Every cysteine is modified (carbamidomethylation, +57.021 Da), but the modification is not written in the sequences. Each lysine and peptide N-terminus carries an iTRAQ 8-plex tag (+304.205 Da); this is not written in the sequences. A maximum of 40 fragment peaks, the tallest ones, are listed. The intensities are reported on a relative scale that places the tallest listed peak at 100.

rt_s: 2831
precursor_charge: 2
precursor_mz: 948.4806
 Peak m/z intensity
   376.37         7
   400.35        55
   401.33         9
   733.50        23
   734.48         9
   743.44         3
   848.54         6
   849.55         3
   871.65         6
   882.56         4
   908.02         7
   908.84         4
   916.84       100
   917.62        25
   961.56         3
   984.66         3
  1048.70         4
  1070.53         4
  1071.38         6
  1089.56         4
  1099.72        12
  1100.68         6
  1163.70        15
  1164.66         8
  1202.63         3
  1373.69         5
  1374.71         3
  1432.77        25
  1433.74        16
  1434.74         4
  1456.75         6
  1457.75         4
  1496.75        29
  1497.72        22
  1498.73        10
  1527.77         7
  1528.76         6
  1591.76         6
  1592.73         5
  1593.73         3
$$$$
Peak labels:
y3	400.35
y6	733.50
y7	848.54
y8	961.56
y9	1089.56
y10	1202.63
y12	1373.69
b1	376.37
b7	1048.70
b8	1163.70
b11	1496.75
y3+i	401.33
y6+i	734.48
y7+i	849.55
b8+i	1164.66
y12+i	1374.71
b11+i	1497.72
Top hit: AM[Oxidation]GNLQIDFADPQR, probability 0.99
Elemental formula: C74[13C]7H130N23[15N]O26S
Precursor mass error: -2.5 ppm
Matched intensity: 43%
Backbone bonds with an ion: 8 of 13
Source protein: Guanine nucleotide-binding protein G(i) subunit alpha-2 (Gnai2, P04897)
Location: 87-100
Residues the ladder does not order: G3-N4, F9-D11, P12-R14

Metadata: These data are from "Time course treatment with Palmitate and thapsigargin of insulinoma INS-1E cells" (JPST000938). In terms of species, the sample is from Rattus rattus. Recorded for this sample: material: INS-1E insulinoma cells; strain: INS-1E. For digestion, trypsin was used. Acquired on LTQ Orbitrap Velos with CID. Fragment m/z values are accurate only to about 0.5.